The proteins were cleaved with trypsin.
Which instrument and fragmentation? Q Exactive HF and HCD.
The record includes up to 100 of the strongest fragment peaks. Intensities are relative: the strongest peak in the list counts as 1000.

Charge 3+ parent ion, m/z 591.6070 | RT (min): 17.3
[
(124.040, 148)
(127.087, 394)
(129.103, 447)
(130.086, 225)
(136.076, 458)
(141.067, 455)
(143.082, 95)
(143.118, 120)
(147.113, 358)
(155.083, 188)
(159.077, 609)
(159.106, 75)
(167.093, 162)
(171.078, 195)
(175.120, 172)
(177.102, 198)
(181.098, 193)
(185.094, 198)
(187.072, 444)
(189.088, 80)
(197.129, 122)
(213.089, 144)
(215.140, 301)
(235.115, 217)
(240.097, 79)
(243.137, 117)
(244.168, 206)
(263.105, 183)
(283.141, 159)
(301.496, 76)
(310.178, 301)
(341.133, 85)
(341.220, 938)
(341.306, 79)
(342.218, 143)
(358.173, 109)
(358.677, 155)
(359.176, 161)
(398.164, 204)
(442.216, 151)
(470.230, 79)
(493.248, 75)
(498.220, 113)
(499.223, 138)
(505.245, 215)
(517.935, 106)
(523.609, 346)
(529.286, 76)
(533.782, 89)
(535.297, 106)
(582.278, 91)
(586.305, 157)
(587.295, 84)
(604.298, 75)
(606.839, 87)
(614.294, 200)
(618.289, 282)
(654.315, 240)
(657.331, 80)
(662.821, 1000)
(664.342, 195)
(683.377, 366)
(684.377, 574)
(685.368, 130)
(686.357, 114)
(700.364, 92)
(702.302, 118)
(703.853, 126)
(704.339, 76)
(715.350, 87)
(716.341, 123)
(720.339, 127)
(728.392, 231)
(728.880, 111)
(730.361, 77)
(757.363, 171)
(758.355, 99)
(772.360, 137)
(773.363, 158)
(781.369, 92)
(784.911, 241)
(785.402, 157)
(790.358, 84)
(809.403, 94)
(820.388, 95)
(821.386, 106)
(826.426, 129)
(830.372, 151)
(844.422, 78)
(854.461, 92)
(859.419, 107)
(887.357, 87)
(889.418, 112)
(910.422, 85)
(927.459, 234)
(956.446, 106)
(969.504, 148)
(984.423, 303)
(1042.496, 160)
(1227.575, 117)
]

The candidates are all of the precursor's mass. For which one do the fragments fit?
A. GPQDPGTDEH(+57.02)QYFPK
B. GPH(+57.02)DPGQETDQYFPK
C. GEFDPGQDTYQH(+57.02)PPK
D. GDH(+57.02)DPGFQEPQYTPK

C - GEFDPGQDTYQH(+57.02)PPK. b and y ions matched to peaks: 5 for A, 3 for B, 12 for C and 2 for D.

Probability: 90%
Fragment assignments:
147.113: y1 +K
244.168: y2 +P
341.220: y3 +P
535.297: y4 +H(+57.02)
826.426: y6 +YQ
927.459: y7 +T
1042.496: y8 +D
1227.575: y10 +GQ
614.294: y10++
662.821: y11++ +P
720.339: y12++ +D
187.072: b2 +GE
129.103: y1-H2O
130.086: y1-NH3
809.403: y6-NH3
654.315: y11-NH3++
159.077: a2
283.141: int. PGQ
136.076: Imm-Y